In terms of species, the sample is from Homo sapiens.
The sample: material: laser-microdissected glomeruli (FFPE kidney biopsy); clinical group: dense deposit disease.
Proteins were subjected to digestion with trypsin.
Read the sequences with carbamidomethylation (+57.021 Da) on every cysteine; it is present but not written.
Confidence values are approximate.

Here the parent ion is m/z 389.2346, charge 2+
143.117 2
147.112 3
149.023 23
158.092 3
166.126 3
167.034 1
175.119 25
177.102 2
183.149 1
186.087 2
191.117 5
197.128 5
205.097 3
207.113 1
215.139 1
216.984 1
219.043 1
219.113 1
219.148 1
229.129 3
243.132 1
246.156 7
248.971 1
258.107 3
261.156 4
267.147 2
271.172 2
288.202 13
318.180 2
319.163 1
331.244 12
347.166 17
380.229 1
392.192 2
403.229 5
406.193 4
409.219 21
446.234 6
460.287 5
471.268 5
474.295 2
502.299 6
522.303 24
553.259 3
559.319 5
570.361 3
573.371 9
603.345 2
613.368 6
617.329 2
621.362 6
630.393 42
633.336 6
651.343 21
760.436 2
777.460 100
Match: FGLVVSR
ID confidence: likely
Observed mass: 776.455 Da
Annotated peaks: 158.092 [y1-NH3] | 175.119 [y1] | 177.102 [a2] | 205.097 [b2] | 318.180 [b3] | 380.229 [precursor-H2O^2] | 460.287 [y4] | 573.371 [y5] | 603.345 [b6] | 613.368 [y6-NH3] | 630.393 [y6] | 777.460 [precursor]